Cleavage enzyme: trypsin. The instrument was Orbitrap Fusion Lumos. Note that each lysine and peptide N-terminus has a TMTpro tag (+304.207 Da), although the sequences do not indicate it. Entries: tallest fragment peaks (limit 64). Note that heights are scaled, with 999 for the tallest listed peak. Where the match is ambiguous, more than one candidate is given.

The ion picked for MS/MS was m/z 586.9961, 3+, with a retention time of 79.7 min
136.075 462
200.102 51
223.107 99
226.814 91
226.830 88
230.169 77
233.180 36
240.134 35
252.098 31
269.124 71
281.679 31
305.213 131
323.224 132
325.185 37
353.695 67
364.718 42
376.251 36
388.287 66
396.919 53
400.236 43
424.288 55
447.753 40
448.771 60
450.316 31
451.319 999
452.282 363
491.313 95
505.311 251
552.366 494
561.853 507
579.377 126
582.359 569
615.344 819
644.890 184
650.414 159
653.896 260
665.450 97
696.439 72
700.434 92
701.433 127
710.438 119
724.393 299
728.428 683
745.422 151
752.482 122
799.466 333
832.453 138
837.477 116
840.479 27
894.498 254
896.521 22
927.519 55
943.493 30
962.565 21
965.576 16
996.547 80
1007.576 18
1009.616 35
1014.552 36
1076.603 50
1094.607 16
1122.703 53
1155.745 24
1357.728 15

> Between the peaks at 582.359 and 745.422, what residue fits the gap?
Gap: 163.063 | Match: tyrosine (Y) | Residue mass: 163.063

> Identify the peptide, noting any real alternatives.
FYLAQSYMK (95%)

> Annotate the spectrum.
136.08 imm. Y | 200.10 AQ internal | 305.21 whole tag | 424.29 a1 | 451.32 y1 | 452.28 b1 | 582.36 y2 | 615.34 b2 | 700.43 a3 | 728.43 b3 | 745.42 y3 | 799.47 b4 | 832.45 y4 | 927.52 b5 | 943.49 y5-17 | 996.55 b6-18 | 1014.55 b6

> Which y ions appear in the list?
y1, y2, y3 and y4.

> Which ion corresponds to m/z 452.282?
Assignment for m/z 452.282: b1, i.e. the first residue (F), charge 1+.

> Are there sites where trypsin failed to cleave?
No missed sites.

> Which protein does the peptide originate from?
Soluble lytic murein transglycosylase (Bd2711, Q6MJQ8), residues 65 to 73.